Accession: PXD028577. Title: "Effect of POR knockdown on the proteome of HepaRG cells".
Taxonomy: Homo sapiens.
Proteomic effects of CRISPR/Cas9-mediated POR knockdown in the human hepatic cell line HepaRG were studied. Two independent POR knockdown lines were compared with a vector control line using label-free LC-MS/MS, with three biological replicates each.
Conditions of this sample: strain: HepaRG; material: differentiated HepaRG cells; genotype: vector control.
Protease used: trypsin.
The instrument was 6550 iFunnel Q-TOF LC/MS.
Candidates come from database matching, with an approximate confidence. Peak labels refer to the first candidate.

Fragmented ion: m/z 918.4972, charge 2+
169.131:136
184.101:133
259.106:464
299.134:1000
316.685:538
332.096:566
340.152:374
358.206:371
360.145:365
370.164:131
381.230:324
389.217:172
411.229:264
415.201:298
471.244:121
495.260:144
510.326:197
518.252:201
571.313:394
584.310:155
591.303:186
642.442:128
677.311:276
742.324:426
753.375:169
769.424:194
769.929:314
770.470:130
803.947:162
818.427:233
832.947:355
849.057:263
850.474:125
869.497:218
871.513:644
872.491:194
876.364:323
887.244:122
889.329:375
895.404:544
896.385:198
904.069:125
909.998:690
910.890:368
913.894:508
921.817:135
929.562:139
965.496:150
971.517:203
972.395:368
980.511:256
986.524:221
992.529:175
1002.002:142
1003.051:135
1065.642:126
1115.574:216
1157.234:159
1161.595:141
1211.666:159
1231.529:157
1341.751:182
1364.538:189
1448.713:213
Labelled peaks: 871.51 y8, 986.52 y9 +D, 1115.57 y10 +E, 1341.75 y12 +LL, 769.42 y14++ +PV, 299.13 b3 +PNS, 495.26 b5 +PV, 850.47 b8 +LLE, 965.50 b9 +D, 1161.60 b11 +PV, 803.95 y15-H2O++, 591.30 b6-NH3, 910.00 precursor-NH3++, 471.24 internal LLED, 769.93 y14++ iso1
Ranking:
* PNSPVLLEDPVLC[+57.0215]ALAK (confidence 0.40)
Measured neutral mass: 1834.980 Da